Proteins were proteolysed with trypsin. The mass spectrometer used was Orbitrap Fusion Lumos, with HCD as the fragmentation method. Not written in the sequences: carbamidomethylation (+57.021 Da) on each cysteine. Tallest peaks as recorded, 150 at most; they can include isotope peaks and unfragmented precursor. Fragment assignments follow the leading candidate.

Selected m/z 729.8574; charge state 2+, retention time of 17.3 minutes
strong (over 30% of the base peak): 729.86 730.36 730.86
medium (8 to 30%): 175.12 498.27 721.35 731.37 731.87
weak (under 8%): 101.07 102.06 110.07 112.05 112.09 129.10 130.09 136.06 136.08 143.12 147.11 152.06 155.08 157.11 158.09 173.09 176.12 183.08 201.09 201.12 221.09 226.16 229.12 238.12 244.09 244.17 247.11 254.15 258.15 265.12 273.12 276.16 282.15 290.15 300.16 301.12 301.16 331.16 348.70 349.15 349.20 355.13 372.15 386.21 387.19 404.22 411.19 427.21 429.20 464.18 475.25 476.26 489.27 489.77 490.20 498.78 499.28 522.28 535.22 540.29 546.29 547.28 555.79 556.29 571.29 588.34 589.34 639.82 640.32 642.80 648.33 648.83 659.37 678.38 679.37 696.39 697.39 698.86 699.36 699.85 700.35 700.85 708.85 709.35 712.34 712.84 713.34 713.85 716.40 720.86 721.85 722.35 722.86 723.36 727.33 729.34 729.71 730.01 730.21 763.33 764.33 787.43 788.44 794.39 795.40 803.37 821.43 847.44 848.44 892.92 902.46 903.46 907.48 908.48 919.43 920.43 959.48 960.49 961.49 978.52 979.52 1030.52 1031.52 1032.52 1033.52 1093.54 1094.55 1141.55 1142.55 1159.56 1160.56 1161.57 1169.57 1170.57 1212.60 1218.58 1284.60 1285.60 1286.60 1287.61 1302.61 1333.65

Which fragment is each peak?
101.07 = imm(Q), 110.07 = imm(H), 112.09 = imm(R-NH3), 136.08 = imm(Y), 157.11 = y1-H2O, 158.09 = y1-NH3, 175.12 = y1, 176.12 = y1 iso1, 201.12 = int(LD-CO), 221.09 = b2, 229.12 = int(LD), 244.09 = int(QD), 273.12 = y2-NH3, 290.15 = y2, 300.16 = int(DAL), 301.12 = int(GQD), 301.16 = int(DAL) iso1, 349.15 = b3, 372.15 = int(GQDA), 427.21 = y3, 464.18 = b4, 489.27 = y8-H2O 2+, 489.77 = y8-NH3 2+, 498.27 = y8 2+, 498.78 = y8 2+ iso1, 499.28 = y8 2+ iso2, 522.28 = y4-H2O, 535.22 = b5, 540.29 = y4, 547.28 = y9-NH3 2+, 555.79 = y9 2+, 556.29 = y9 2+ iso1, 639.82 = y11-NH3 2+, 640.32 = y11-NH3 2+ iso1, 642.80 = b11 2+, 648.33 = y11 2+, 648.83 = y11 2+ iso1, 678.38 = y5-H2O, 679.37 = y5-NH3, 696.39 = y5, 697.39 = y5 iso1, 720.86 = parent-H2O 2+, 721.35 = parent-NH3 2+, 721.85 = parent-NH3 2+ iso1, 722.35 = parent-NH3 2+ iso2, 722.86 = parent-NH3 2+ iso3, 729.86 = parent 2+, 730.36 = parent 2+ iso1, 730.86 = parent 2+ iso2, 731.37 = parent 2+ iso3, 763.33 = b7, 764.33 = b7 iso1, 794.39 = y6-NH3, 795.40 = y6-NH3 iso1, 907.48 = y7-NH3, 908.48 = y7-NH3 iso1, 919.43 = b8, 920.43 = b8 iso1, 978.52 = y8-NH3, 979.52 = y8-NH3 iso1, 1093.54 = y9-NH3, 1094.55 = y9-NH3 iso1, 1169.57 = b10, 1170.57 = b10 iso1, 1284.60 = b11, 1285.60 = b11 iso1, 1286.60 = b11 iso2, 1287.61 = b11 iso3

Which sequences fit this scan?
YGQDALDRLHDR
Est. probability: 99%

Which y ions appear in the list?
y1, y2, y3, y4, y5, y8, y9 and y11.

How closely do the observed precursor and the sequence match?
That is an error of -0.6 ppm, since the calculated m/z is 729.8578.

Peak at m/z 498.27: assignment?
Peak m/z 498.27 -> y8 2+: the last 8 residues (ALDRLHDR), charge 2+.